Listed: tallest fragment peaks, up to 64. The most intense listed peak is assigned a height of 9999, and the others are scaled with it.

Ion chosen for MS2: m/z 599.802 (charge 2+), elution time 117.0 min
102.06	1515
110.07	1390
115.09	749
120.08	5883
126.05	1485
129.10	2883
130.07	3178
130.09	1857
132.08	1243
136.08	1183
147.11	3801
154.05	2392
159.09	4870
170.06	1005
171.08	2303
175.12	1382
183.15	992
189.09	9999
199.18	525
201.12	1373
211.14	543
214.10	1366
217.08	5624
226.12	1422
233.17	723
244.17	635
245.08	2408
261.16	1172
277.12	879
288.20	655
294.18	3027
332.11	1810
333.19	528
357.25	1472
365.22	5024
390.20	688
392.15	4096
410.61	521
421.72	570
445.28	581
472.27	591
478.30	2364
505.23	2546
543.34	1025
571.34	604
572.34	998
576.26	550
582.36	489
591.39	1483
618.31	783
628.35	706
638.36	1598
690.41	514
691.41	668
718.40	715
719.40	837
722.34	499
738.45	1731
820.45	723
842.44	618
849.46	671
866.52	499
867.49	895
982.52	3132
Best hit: SEDEFLIAFK
Certainty: 0.99
Theoretical neutral mass: 1197.5918 Da
Cleavage: one end was not made by the enzyme
Peak annotations:
102.06	1515 immonium E
110.07	1390 none
115.09	749 none
120.08	5883 immonium F
126.05	1485 none
129.10	2883 y1-18
130.07	3178 none
130.09	1857 y1-17
132.08	1243 none
136.08	1183 none
147.11	3801 y1
154.05	2392 none
159.09	4870 none
170.06	1005 none
171.08	2303 none
175.12	1382 none
183.15	992 none
189.09	9999 a2
199.18	525 none
201.12	1373 none
211.14	543 none
214.10	1366 none
217.08	5624 b2
226.12	1422 none
233.17	723 int. FL-28
244.17	635 none
245.08	2408 int. ED
261.16	1172 int. FL
277.12	879 int. EF
288.20	655 none
294.18	3027 y2
332.11	1810 b3
333.19	528 none
357.25	1472 none
365.22	5024 y3
390.20	688 int. EFL
392.15	4096 int. DEF
410.61	521 none
421.72	570 none
445.28	581 none
472.27	591 none
478.30	2364 y4
505.23	2546 int. DEFL
543.34	1025 none
571.34	604 none
572.34	998 none
576.26	550 none
582.36	489 none
591.39	1483 y5
618.31	783 none
628.35	706 none
638.36	1598 none
690.41	514 none
691.41	668 none
718.40	715 none
719.40	837 none
722.34	499 none
738.45	1731 y6
820.45	723 none
842.44	618 none
849.46	671 none
866.52	499 none
867.49	895 y7
982.52	3132 y8

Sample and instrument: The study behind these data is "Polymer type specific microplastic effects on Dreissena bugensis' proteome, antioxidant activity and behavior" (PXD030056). Sample: Dreissena rostriformis bugensis. Conditions of this sample: material: digestive gland. Digestion: trypsin. Instrument: Q Exactive HF-X.